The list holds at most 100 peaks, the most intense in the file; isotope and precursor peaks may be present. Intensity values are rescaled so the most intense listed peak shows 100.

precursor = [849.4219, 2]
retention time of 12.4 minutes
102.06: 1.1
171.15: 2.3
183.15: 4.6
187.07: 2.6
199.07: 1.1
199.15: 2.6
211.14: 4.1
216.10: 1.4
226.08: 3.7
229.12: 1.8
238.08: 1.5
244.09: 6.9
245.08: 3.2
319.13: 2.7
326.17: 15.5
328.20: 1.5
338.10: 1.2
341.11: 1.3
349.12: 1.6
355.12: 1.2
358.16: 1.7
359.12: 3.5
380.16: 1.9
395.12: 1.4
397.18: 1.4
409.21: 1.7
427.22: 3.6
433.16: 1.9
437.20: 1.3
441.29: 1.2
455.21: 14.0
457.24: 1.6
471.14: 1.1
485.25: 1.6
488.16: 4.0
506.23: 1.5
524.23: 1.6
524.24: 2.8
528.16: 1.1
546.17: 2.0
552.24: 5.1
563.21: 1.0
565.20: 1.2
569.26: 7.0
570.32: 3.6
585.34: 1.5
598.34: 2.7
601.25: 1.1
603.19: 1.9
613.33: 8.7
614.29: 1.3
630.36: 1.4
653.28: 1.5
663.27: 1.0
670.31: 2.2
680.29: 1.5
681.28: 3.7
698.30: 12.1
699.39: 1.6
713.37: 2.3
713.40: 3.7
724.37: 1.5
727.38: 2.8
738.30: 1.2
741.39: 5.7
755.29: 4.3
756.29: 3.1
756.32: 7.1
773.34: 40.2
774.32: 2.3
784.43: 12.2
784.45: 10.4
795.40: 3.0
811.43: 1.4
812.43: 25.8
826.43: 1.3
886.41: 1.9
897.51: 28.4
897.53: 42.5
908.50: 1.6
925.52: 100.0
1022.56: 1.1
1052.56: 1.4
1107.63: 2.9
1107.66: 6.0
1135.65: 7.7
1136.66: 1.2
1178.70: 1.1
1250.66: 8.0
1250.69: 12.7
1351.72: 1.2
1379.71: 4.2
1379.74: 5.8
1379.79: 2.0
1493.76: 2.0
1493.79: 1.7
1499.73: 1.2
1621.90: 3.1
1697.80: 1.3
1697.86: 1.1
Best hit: VVEERQAIPLDENEG
Confidence in the match: 0.99
Runners-up: nothing close
Modifications: none; Chemical formula: C71H116N20O28; Precursor mass error: +1.4 ppm; Matched intensity: 61%; Backbone bonds with an ion: 10 of 14; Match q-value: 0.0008; Protein match: Major vault protein (MVP, Q14764); Protein positions: 373-387; Neutral mass: 1696.829 Da; Stretches of unproven order: E3-R5, E14-G15
Fragment annotation:
ion	m/z
a(2)	171.15
int IP-CO	183.15
y(2)-H2O	187.07
b(2)	199.15
int IP	211.14
int EN-CO	216.10
int EN-H2O	226.08
int VE	229.12
int EN	244.09
int DE	245.08
y(3)	319.13
int PLD	326.17
int DEN-H2O	341.11
int VEE	358.16
int DEN	359.12
int PLDE	455.21
int DENE	488.16
y(5)-NH3	546.17
int PLDEN	569.26
a(5)	585.34
b(5)	613.33
int PLDENE	698.30
a(6)	713.40
b(6)-NH3	724.37
b(6)	741.39
y(7)-NH3	756.32
y(7)	773.34
b(7)-NH3	795.40
b(7)	812.43
y(8)	886.41
b(8)-NH3	908.50
b(8)	925.52
b(9)	1022.56
a(10)	1107.66
b(10)	1135.65
b(10) isotope	1136.66
b(11)	1250.66
b(12)	1379.71
b(13)	1493.76

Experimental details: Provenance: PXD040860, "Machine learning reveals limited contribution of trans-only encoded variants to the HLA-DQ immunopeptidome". The material is from Homo sapiens. Sample details: run type: fraction series; strain: IHW09090; material: HLA-homozygous B lymphoblastoid cells; medium: RPMI with 15% fetal bovine serum and sodium pyruvate; extract: HLA-DQ-bound peptides (SPVL3 antibody affinity eluate); fraction: RP-HPLC fraction 18. The analysis was done without digesting the sample with a protease. Mass spectrometer used: TripleTOF 5600.